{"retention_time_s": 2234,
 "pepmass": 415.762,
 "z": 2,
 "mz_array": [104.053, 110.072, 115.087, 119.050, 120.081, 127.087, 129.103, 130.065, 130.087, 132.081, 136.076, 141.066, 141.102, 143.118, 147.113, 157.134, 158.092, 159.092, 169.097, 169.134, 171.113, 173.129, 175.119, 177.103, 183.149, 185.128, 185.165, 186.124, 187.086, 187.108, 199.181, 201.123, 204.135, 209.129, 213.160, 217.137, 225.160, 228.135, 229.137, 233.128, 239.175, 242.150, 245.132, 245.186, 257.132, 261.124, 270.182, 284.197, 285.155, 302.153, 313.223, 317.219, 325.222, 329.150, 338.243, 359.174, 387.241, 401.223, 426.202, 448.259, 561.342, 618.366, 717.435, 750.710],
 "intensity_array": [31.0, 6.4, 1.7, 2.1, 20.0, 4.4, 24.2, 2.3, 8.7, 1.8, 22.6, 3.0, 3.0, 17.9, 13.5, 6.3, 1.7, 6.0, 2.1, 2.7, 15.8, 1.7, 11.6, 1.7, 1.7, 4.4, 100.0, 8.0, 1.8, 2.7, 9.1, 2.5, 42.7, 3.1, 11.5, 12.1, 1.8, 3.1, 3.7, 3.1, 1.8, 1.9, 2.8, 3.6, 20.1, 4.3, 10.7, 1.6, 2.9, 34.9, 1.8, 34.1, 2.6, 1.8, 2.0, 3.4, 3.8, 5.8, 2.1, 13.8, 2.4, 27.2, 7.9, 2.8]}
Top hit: LVGLMIGK
Conf.: secure
Competing matches: none
Mods: none
Chemical formula: C38H71N9O9S
Monoisotopic mass: 829.5095 Da
Explained intensity: 69%
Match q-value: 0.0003
Neutral mass: 829.509 Da
Residues the ladder does not order: none
Peak assignments:
| m/z | ion |
|---|---|
| 185.165 | a2 |
| 204.135 | y2 |
| 302.153 | internal-GLM |
| 317.219 | y3 |
| 104.053 | imm. M |
| 618.366 | y6 |
| 129.103 | y1-H2O |
| 143.118 | internal-GL-CO |
| 171.113 | internal-GL |
| 448.259 | y4 |
| 147.113 | y1 |
| 217.137 | internal-LM-CO |
| 213.160 | b2 |
| 270.182 | b3 |
| 130.087 | y1-NH3 |
| 186.124 | y2-H2O |
| 717.435 | y7 |
| 401.223 | internal-VGLM |
| 245.132 | internal-LM |
| 187.108 | y2-NH3 |
| 561.342 | y5 |

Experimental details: Organism(s): Macrostomum lignano. Recorded for this sample: strain: DV1. The enzyme used for digestion was trypsin. Fragmentation by HCD; spectra measured on Q Exactive.